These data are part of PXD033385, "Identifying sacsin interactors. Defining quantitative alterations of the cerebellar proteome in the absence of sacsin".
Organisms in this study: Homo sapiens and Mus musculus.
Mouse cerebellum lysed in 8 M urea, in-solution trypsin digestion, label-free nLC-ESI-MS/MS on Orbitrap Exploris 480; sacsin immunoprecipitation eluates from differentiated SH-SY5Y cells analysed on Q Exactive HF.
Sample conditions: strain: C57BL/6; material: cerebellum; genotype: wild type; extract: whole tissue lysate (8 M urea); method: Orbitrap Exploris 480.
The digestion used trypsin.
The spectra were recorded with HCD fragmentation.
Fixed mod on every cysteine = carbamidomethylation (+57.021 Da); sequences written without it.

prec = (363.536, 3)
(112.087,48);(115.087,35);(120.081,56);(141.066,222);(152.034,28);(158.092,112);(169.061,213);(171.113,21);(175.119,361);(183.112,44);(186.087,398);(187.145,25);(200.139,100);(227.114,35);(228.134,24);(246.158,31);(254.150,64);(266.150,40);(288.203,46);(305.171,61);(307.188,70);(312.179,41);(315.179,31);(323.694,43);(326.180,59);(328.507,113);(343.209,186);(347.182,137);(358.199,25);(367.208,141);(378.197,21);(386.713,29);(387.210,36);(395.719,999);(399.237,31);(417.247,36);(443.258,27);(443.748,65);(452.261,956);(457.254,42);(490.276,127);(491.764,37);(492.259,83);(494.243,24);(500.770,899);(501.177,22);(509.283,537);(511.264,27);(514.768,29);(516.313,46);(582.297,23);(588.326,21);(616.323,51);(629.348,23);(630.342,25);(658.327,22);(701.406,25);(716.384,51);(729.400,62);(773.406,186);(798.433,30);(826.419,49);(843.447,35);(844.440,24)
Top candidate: ANLGSRFPAR (almost certain)
Modifications: none
Chemical formula: C47H77N17O13
Monoisotopic mass: 1087.5887 Da
Backbone bonds with an ion: 9 of 9
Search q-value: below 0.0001
Source protein: Heparin binding growth factor (Hdgf, A0AA74KSY4)
Position in protein: 65-74
Observed mass: 1087.586 Da
Order not fixed by the main ion series: none
Assignments: 175.119 y1, 246.158 y2, 343.209 y3, 490.276 y4, 323.694 y5^2, 367.208 y6^2, 395.719 y7^2, 452.261 y8^2, 509.283 y9^2, 186.087 b2, 843.447 b8, 326.180 y3-NH3, 629.348 y5-NH3, 315.179 y5-NH3^2, 716.384 y6-NH3, 358.199 y6-H2O^2, 773.406 y7-NH3, 386.713 y7-H2O^2, 387.210 y7-NH3^2, 443.258 y8-H2O^2, 443.748 y8-NH3^2, 500.770 y9-NH3^2, 169.061 b2-NH3, 582.297 b6-NH3, 826.419 b8-NH3, 158.092 a2, 171.113 LG internal, 200.139 NL-CO internal, 228.134 NL internal, 112.087 Imm-R-NH3, 120.081 Imm-F